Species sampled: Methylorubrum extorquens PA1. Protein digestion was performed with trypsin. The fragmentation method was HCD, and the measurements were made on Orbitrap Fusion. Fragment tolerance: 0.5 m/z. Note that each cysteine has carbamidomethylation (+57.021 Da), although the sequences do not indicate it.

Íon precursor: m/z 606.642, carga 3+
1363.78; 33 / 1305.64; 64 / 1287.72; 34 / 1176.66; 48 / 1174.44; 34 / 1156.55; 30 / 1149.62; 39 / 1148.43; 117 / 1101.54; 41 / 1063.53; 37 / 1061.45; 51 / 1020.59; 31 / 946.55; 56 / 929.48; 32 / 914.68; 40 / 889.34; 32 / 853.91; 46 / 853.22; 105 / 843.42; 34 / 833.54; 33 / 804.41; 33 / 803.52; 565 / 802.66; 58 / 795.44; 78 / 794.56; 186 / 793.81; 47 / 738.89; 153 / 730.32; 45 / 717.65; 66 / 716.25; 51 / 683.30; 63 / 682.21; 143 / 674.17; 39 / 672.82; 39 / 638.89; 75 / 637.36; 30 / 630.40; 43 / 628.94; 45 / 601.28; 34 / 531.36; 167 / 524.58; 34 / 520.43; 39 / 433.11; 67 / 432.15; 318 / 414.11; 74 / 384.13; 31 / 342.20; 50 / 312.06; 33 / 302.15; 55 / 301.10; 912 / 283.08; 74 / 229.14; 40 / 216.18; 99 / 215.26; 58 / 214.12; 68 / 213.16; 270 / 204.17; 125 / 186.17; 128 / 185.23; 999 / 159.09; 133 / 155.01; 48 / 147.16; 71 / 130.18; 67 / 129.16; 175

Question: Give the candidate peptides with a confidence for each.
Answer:
- LVELSKSDDNWVMPGK: 99%

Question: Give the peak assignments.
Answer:
- y1, 147.16
- y2, 204.17
- y3, 301.10
- y4, 432.15
- y8, 946.55
- y9, 1061.45
- y10, 1148.43
- y11^2, 638.89
- y12, 1363.78
- y12^2, 682.21
- y13^2, 738.89
- y14^2, 803.52
- y15^2, 853.22
- b2, 213.16
- b3, 342.20
- b10, 1101.54
- b11, 1287.72
- y1-H2O, 129.16
- y14-H2O^2, 794.56
- a2, 185.23
- y5 or y9^2, 531.36
- imm. W, 159.09
- y4+i, 433.11
- y10+i, 1149.62

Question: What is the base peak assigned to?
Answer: m/z: 185.23 | Ion: a2 | Description: the first 2 residues (LV), charge 1+, minus CO

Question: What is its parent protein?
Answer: Methanol dehydrogenase, alpha subunit (mxaF, A0A1P8QPB7), residues 31 to 46; number of other genes with the same peptide: 1.

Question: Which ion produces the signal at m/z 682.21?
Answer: Assignment for m/z 682.21: y12^2, i.e. the last 12 residues (SKSDDNWVMPGK), charge 2+.

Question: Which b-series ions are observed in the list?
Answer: b2, b3, b10 and b11.